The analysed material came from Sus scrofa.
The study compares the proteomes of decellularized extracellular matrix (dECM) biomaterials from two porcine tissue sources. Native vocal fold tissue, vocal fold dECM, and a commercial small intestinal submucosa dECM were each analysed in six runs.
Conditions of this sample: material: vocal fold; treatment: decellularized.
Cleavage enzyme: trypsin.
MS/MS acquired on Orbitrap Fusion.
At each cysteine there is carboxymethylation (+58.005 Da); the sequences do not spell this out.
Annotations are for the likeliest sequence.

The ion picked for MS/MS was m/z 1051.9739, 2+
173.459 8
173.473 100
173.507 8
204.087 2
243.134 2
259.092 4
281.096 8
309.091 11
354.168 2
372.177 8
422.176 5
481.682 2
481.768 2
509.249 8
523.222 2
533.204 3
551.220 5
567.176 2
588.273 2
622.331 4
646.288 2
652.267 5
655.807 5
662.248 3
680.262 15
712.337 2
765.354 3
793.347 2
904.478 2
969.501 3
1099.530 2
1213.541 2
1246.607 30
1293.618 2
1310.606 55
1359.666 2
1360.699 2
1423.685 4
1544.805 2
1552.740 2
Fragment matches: 243.13 (internal IE), 259.09 (internal EE), 281.10 (a2), 309.09 (b2), 354.17 (internal IEE-H2O), 372.18 (internal IEE), 422.18 (b3), 509.25 (y4), 523.22 (a4), 533.20 (b4-H2O), 551.22 (b4), 622.33 (y5), 652.27 (a5), 655.81 (y11++), 662.25 (b5-H2O), 680.26 (b5), 765.35 (a6), 793.35 (b6), 1213.54 (y10), 1246.61 (y11-CH4SO), 1310.61 (y11), 1423.69 (y12), 1552.74 (y13)
Peptide candidates: {"CFIEEIPDETM(ox)VIGNYR": 0.99}
Chemical formula: C91H139N21O32S2
Calculated mass: 2101.9336 Da
Precursor error: -0.2 ppm
Share of listed intensity explained: 57%
Bonds covered: 8 of 16
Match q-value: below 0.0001
Residues whose order the peaks leave open: C1-F2, D8-V12, G14-R17